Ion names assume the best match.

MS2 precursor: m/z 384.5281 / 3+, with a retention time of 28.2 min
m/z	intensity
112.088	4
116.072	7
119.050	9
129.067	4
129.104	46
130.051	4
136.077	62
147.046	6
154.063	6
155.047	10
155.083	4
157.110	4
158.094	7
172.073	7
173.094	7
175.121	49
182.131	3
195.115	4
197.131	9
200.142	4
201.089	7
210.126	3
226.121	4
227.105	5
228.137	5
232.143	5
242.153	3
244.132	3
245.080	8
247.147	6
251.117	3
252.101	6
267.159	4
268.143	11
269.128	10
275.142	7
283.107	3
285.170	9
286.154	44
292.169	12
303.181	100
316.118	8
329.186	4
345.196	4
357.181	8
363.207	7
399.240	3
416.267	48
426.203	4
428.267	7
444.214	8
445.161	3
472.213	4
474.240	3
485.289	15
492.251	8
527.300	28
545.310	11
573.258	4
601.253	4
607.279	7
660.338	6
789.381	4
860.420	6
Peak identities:
ion	m/z
y1	175.121
y2	303.181
y3	416.267
y4	545.310
y5	660.338
y6	789.381
y7	860.420
b2	292.169
b3	363.207
b4	492.251
b5	607.279
y1-H2O	157.110
y1-NH3	158.094
y2-H2O	285.170
y2-NH3	286.154
y3-NH3	399.240
y4-H2O	527.300
b2-NH3	275.142
b3-H2O	345.196
b4-H2O	474.240
AE-CO internal	173.094
KA internal	200.142
AE internal	201.089
IQ internal	242.153
ED internal	245.080
AED internal	316.118
KAE internal	329.186
KAED internal	444.214
AEDE internal	445.161
Imm-R-NH3	112.088
Imm-Y	136.077
Best match: YKAEDEIQR
How sure: almost certain, 99%
Molecular formula: C49H78N14O18
Precursor mass error: +0.5 ppm
Explained intensity: 67%
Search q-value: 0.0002
Precursor neutral mass: 1150.562 Da

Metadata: The material is from Sus scrofa. Sample details: material: small intestinal submucosa; treatment: decellularized (commercial). The enzyme used for digestion was trypsin. Measurements were performed with Orbitrap Fusion as the instrument.